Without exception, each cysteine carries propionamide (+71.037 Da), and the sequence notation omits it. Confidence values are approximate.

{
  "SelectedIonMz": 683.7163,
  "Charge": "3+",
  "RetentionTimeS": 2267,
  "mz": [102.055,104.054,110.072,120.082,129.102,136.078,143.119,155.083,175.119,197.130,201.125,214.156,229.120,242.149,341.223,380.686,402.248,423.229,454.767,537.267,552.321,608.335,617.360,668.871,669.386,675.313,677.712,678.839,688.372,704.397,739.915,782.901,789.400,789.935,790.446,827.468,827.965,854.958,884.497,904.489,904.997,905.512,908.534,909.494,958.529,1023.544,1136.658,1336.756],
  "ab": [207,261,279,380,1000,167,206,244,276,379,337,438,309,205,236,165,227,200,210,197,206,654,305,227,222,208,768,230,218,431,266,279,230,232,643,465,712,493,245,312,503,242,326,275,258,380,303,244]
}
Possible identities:
1. QLVETAASLLDYKLSQAAK	99%
Modifications: none
Chemical formula: C91H153N23O30
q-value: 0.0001
Protein match: DNA primase (dnaG, A0A1M6A5H1)
Observed mass: 2048.127 Da
Residues the ladder does not order: Q1-L2, S8-L10, Y12-K13, L14-K19
Ions assigned: immonium E = 102.06; y1-H2O = 129.10; immonium Y = 136.08; y2-NH3 = 201.13; a2 = 214.16; b2 = 242.15; b3 = 341.22; y8++ = 454.77; y6 = 617.36; y12++ = 668.87; prec-H2O+++ = 677.71; y13++ = 704.40; y14++ = 739.92; y15++ = 790.45; y16++ = 854.96; y17++ = 904.49; y17++ M+1 = 905.00; y8 = 908.53; y9 = 1023.54; y12 = 1336.76

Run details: Derived from Desulfofundulus sp. TPOSR. For digestion, trypsin was used. Fragmentation was carried out by HCD, with Orbitrap Exploris 480 as the instrument.